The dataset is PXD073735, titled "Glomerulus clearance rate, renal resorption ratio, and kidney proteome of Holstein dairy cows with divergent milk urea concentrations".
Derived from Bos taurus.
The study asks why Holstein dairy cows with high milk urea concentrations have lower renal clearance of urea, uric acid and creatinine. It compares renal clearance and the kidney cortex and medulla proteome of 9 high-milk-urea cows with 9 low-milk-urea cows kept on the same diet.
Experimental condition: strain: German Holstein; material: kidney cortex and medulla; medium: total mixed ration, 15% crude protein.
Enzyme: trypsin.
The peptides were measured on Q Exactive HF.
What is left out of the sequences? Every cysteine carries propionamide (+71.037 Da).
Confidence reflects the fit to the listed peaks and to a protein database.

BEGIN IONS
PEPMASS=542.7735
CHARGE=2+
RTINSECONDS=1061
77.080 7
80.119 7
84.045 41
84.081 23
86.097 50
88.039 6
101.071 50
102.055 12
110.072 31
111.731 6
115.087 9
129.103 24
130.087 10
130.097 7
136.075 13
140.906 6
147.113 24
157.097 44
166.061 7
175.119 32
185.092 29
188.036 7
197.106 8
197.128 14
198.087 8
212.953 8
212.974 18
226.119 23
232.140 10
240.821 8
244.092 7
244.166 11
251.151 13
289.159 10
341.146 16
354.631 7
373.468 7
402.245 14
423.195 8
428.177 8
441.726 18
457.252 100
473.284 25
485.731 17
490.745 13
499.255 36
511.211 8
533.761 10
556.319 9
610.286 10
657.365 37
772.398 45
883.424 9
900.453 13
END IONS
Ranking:
* SPQDTVPQGR [0.99]
Mods: none | Formula: C44H73N15O17 | Monoisotopic mass: 1083.5309 Da | Matched intensity: 59% | Bond coverage: 8 of 9 | Protein: Multidrug and toxin extrusion protein (SLC47A2, A0A3Q1MWZ9) | Location: 3-12 | Protein's organism: Bos taurus | Stretches of unproven order: P7-Q8
Fragment assignments: y4 = 457.252; imm. Q = 101.071; y7 = 772.398; a2 = 157.097; imm. Q-NH3 = 84.045; y6 = 657.365; y9 2+ = 499.255; y1 = 175.119; b2 = 185.092; int PQ = 226.119; y8-H2O 2+ = 441.726; int PQD = 341.146; int VP = 197.128; y9-NH3 2+ = 490.745; y8 = 900.453; y2 = 232.140; precursor-H2O 2+ = 533.761; b6-H2O = 610.286; y8-NH3 = 883.424; y5 = 556.319; b4 = 428.177; b5-H2O = 511.211; int QD = 244.092; imm. D = 88.039